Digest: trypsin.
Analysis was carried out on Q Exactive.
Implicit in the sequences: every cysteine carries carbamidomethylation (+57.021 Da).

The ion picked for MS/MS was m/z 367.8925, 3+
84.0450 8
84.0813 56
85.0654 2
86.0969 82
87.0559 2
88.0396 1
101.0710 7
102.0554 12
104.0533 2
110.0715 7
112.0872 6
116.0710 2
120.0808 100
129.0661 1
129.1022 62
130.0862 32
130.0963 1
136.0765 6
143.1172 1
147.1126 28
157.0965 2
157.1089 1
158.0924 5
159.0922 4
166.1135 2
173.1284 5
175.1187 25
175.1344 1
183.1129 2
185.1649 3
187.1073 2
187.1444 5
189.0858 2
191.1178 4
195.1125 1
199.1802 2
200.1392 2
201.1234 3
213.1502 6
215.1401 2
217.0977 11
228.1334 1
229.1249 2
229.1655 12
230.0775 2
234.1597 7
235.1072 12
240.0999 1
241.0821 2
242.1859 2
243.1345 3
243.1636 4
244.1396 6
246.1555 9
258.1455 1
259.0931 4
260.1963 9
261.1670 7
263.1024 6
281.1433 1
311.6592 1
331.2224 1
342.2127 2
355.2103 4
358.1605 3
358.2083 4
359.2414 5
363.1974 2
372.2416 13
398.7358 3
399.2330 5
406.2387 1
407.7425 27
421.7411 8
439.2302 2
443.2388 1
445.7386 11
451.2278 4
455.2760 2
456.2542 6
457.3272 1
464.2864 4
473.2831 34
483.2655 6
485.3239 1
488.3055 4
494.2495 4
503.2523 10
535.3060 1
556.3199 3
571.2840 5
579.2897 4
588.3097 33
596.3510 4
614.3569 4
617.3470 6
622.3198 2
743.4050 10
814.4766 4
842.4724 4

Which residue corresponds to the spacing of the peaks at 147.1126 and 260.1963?
The peaks are 113.0837 apart, matching leucine or isoleucine (L/I) with residue mass 113.0841.

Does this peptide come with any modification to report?
Modifications to report: none.

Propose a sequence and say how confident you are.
{"RSKLEEVLK": 0.99}

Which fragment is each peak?
147.1126 is y1; 260.1963 is y2; 488.3055 is y4; 617.3470 is y5; 473.2831 is y8++; 244.1396 is b2; 372.2416 is b3; 485.3239 is b4; 243.1636 is b4++; 614.3569 is b5; 743.4050 is b6; 842.4724 is b7; 421.7411 is b7++; 129.1022 is y1-H2O; 130.0862 is y1-NH3; 242.1859 is y2-H2O; 464.2864 is y8-H2O++; 355.2103 is b3-NH3; 234.1597 is b4-H2O++; 596.3510 is b5-H2O; 363.1974 is b6-H2O++; 457.3272 is a4; 814.4766 is a7; 358.1605 is int. EEV; 84.0450 is immonium E-H2O; 84.0813 is immonium K-NH3; 86.0969 is immonium L/I; 102.0554 is immonium E; 112.0872 is immonium R-NH3

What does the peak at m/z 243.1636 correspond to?
The annotation at m/z 243.1636 is b4++, which stands for the first 4 residues (RSKL), charge 2+.

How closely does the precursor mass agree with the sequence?
The calculated m/z is 367.8924, so the error is +0.3 ppm.

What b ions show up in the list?
b2, b3, b4, b5, b6 and b7.